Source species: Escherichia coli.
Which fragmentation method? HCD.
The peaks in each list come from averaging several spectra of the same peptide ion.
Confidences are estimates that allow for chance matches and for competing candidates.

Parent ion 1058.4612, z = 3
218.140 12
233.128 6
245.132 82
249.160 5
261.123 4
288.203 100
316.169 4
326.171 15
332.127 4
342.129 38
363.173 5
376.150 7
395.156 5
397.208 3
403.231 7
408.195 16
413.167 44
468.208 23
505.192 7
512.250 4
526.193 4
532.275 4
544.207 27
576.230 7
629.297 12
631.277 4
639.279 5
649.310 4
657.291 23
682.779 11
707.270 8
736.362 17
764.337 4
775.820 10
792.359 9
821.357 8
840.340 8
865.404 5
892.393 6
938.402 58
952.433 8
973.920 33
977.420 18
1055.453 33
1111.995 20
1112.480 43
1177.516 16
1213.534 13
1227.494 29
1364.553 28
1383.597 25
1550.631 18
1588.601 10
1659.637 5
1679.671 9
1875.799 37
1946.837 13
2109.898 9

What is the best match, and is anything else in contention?
MIYPDEAMLYAPVEWHDC(+57.02)SEGFEDIR
Confidence: 99%

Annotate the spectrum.
y2 at 288.203, y3 at 403.231, y4 at 532.275, y6 at 736.362, y7 at 865.404, y8 at 952.433, y11 at 1364.553, y11++ at 682.779, y12 at 1550.631, y12++ at 775.820, y13 at 1679.671, y13++ at 840.340, y15 at 1875.799, y15++ at 938.402, y17 at 2109.898, y17++ at 1055.453, y18++ at 1111.995, y19++ at 1177.516, y23++ at 1383.597, b2 at 245.132, b3 at 408.195, y8-NH3++ at 468.208, int. YP-CO at 233.128, int. YP at 261.123, int. AML at 316.169, int. PVE at 326.171, int. EAM at 332.127, int. PDE at 342.129, int. YPD at 376.150, int. APVE at 397.208, int. PDEA at 413.167, int. YPDE at 505.192, int. PVEW at 512.250, int. PDEAM at 544.207, int. PVEWH at 649.310, int. PDEAML at 657.291, int. PVEWHD at 764.337, y18++ 13C at 1112.480